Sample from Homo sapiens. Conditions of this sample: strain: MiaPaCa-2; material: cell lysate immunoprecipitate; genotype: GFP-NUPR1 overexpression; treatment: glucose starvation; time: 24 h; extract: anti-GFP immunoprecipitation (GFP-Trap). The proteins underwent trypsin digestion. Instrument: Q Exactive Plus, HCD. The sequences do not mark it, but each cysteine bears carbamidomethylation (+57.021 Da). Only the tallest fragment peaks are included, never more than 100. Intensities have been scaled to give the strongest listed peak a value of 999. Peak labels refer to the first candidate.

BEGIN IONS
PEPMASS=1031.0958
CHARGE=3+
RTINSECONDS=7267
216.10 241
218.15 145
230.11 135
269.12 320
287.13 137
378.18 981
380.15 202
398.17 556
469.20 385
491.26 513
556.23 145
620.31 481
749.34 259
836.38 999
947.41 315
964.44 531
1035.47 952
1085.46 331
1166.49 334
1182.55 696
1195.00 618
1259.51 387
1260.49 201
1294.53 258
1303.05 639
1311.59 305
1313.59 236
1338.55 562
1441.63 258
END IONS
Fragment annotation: 216.10 (internal SQ), 218.15 (y2), 230.11 (internal TQ), 269.12 (internal GTQ-H2O), 287.13 (internal GTQ), 378.18 (y3), 398.17 (b4-H2O), 469.20 (b5-H2O), 491.26 (y4), 556.23 (b6-H2O), 620.31 (y5), 749.34 (y6), 836.38 (y7), 947.41 (y8-NH3), 964.44 (y8), 1035.47 (y9), 1166.49 (y19(2+)), 1182.55 (y10), 1195.00 (y20(2+)), 1259.51 (y21(2+)), 1294.53 (y22-NH3(2+)), 1303.05 (y22(2+)), 1311.59 (y11), 1338.55 (y23(2+))
Likeliest peptide: EGTQASEGYFSQSQEEEFAQSEELCAK with a sodium ion in place of a proton (+21.982 Da) (unlocalised), 0.90
Organism: Homo sapiens | Observed mass: 3090.266 Da